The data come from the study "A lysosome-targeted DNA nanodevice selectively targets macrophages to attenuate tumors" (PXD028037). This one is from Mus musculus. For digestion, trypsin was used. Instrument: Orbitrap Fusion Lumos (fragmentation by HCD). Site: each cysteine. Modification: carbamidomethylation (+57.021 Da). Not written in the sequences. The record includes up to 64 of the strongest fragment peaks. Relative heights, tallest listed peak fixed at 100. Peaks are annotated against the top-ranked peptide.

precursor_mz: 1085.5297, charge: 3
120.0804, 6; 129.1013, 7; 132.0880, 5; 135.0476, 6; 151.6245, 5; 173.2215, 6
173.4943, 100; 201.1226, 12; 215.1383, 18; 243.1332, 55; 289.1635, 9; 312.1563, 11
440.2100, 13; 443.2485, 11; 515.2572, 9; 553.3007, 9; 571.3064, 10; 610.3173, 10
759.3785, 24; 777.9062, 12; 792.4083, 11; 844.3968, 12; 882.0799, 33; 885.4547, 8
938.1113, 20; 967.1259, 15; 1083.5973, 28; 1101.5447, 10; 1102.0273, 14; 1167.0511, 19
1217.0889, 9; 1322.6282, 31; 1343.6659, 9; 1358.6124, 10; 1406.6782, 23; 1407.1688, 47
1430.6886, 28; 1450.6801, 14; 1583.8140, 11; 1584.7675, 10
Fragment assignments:
- y2 +NR, 289.1635
- y4 +PE, 515.2572
- y6 +PF, 759.3785
- y9 +PVK, 1083.5973
- y18 2+, 1101.5447
- y19 2+ +M, 1167.0511
- y22 2+ +PDV, 1322.6282
- y24 2+ +PA, 1406.6782
- y25 3+ +S, 967.1259
- b2 +LE, 243.1332
- b4 +IS, 443.2485
- a2, 215.1383
- internal PDV, 312.1563
- imm. F, 120.0804
- y24 2+ isotope, 1407.1688
Plausible peptides:
  LEISPAPDVMNCCLTPEMLPVKPFPENR (fairly confident, 90%)
Mods: only the fixed ones
Theoretical neutral mass: 3253.5644 Da
Observed mass: 3253.567 Da
Residues whose order the peaks leave open: L1-E2, P5-A6, P7-V9, N11-L19, P20-K22, P23-F24, P25-E26, N27-R28